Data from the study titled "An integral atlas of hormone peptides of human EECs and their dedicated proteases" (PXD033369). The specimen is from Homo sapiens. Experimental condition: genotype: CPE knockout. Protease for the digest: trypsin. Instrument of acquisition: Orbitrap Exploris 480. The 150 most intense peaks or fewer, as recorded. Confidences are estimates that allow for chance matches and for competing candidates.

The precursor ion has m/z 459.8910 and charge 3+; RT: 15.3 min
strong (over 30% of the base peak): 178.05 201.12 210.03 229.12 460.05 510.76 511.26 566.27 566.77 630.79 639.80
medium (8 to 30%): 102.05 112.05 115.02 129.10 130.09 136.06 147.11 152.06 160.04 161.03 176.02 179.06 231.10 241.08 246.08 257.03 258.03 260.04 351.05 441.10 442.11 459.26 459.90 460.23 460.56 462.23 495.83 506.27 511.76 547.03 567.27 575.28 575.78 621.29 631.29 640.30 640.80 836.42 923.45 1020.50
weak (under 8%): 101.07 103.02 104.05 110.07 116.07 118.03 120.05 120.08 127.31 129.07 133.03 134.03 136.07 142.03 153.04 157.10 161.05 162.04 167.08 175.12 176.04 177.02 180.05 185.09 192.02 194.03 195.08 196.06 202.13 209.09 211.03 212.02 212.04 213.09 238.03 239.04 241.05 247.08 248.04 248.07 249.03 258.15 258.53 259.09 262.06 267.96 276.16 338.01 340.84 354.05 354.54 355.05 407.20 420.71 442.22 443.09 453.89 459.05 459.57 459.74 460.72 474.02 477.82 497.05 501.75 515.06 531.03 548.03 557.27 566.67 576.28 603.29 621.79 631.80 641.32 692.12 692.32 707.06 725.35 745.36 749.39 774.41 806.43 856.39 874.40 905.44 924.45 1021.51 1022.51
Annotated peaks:
- y1, 147.11
- y2, 276.16
- y3, 407.20
- y4, 506.27
- y5, 621.29
- y6, 749.39
- y7, 836.42
- y8, 923.45
- y8²⁺, 462.23
- y9, 1020.50
- y9²⁺, 510.76
- y10²⁺, 575.28
- y11²⁺, 639.80
- b2, 229.12
- y1-H2O, 129.10
- y1-NH3, 130.09
- y2-H2O, 258.15
- y8-H2O, 905.44
- y9-H2O²⁺, 501.75
- y10-H2O²⁺, 566.27
- y11-H2O²⁺, 630.79
- a2, 201.12
- parent-H2O³⁺, 453.89
- int(PS-CO), 157.10
- int(PS-H2O), 167.08
- int(PS), 185.09
- int(EE-CO), 231.10
- int(EE-H2O), 241.08
- int(EE), 259.09
- imm. E, 102.05
- imm. M, 104.05
- a2 iso1, 202.13
- y9²⁺ iso1, 511.26
- y9²⁺ iso2, 511.76
- y10-H2O²⁺ iso1, 566.77
- y10-H2O²⁺ iso2, 567.27
- y10²⁺ iso1, 575.78
- y10²⁺ iso2, 576.28
- y11-H2O²⁺ iso1, 631.29
- y11-H2O²⁺ iso2, 631.80
- y11²⁺ iso1, 640.30
- y11²⁺ iso2, 640.80
- y8 iso1, 924.45
- y9 iso1, 1021.51
- y9 iso2, 1022.51
Potential peptides:
1. VEEPSSKDVMEK [confident]
Modified residues: none | Chemical formula: C57H96N14O23S | Calculated monoisotopic mass: 1376.6493 Da | Share of listed intensity explained: 50% | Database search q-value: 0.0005 | Protein: Chromogranin-A (CHGA, P10645) | Residues: 121-132 | Specificity: one end was not made by the enzyme | Residues whose order the peaks leave open: none